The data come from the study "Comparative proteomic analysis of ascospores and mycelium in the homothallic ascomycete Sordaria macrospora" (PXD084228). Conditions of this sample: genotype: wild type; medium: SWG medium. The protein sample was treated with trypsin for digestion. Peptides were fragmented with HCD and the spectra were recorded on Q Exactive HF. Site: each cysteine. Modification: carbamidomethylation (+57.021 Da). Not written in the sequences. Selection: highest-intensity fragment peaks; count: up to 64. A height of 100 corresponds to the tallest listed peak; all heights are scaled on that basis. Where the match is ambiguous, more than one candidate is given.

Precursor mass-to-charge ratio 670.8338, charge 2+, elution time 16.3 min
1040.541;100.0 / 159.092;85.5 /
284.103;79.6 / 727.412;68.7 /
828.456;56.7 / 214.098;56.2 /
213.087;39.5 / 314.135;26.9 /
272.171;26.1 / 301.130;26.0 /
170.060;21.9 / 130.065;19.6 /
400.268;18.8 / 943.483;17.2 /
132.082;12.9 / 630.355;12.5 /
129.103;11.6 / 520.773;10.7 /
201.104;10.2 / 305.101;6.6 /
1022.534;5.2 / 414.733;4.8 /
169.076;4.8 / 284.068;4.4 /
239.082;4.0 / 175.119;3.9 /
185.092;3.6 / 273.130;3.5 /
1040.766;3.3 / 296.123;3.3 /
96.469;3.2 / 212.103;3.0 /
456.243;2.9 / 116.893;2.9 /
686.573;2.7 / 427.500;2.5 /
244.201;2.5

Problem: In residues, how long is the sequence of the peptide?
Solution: A total of 11 residues.

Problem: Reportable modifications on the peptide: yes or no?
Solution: None.

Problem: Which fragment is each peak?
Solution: imm. W 159.092, y1+ 175.119, int. PD-CO 185.092, int. NP 212.103, int. PD 213.087, y2+ 272.171, a2+ 273.130, b2-NH3+ 284.103, int. PDT-H2O 296.123, b2+ 301.130, int. PDT 314.135, y3+ 400.268, y7++ 414.733, int. PTEK 456.243, y9++ 520.773, y5+ 630.355, y6+ 727.412, y7+ 828.456, y8+ 943.483, y9-H2O+ 1022.534, y9+ 1040.541

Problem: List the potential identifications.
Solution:
1) WNPDTPTEKPR - confident